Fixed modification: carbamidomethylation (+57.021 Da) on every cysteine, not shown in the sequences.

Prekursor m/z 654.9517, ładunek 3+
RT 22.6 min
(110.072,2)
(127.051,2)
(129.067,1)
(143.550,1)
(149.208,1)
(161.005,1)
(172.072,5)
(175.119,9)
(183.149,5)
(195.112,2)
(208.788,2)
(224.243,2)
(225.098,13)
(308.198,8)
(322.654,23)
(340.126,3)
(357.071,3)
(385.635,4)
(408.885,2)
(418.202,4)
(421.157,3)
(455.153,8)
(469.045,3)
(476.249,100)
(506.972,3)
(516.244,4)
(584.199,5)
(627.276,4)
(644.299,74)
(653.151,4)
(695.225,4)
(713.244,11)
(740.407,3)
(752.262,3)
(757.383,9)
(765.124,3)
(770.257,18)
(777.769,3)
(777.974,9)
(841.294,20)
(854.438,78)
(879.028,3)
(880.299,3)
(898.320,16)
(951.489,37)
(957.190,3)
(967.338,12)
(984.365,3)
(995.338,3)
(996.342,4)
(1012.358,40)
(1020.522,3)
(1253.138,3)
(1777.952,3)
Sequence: SHDDEEGAGNPPIPEQDR, probability 0.99
Mass error: -0.9 ppm | Matched intensity: 86% | Protein match: Rho GTPase-activating protein 36 (ARHGAP36, Q6ZRI8) | Precursor neutral mass: 1961.833 Da
Peaks accounted for:
(110.072,2) "immonium H"
(127.051,2) "?"
(129.067,1) "internal-GA"
(143.550,1) "?"
(149.208,1) "?"
(161.005,1) "?"
(172.072,5) "internal-GN"
(175.119,9) "y1"
(183.149,5) "?"
(195.112,2) "internal-PP"
(208.788,2) "?"
(224.243,2) "?"
(225.098,13) "b2"
(308.198,8) "internal-PPI"
(322.654,23) "y5++"
(340.126,3) "b3"
(357.071,3) "?"
(385.635,4) "b7++"
(408.885,2) "?"
(418.202,4) "y3"
(421.157,3) "b8++"
(455.153,8) "b4"
(469.045,3) "?"
(476.249,100) "y8++"
(506.972,3) "?"
(516.244,4) "?"
(584.199,5) "b5"
(627.276,4) "y5-NH3"
(644.299,74) "y5"
(653.151,4) "?"
(695.225,4) "b6-H2O"
(713.244,11) "b6"
(740.407,3) "?"
(752.262,3) "?"
(757.383,9) "y6"
(765.124,3) "?"
(770.257,18) "b7"
(777.769,3) "?"
(777.974,9) "?"
(841.294,20) "b8"
(854.438,78) "y7"
(879.028,3) "?"
(880.299,3) "b9-H2O"
(898.320,16) "b9"
(951.489,37) "y8"
(957.190,3) "?"
(967.338,12) "?"
(984.365,3) "a10"
(995.338,3) "b10-NH3"
(996.342,4) "b10-NH3 iso1"
(1012.358,40) "b10"
(1020.522,3) "?"
(1253.138,3) "?"
(1777.952,3) "?"

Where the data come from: Material from Homo sapiens was analysed. Enzyme: trypsin. MS2 fragmentation method: HCD.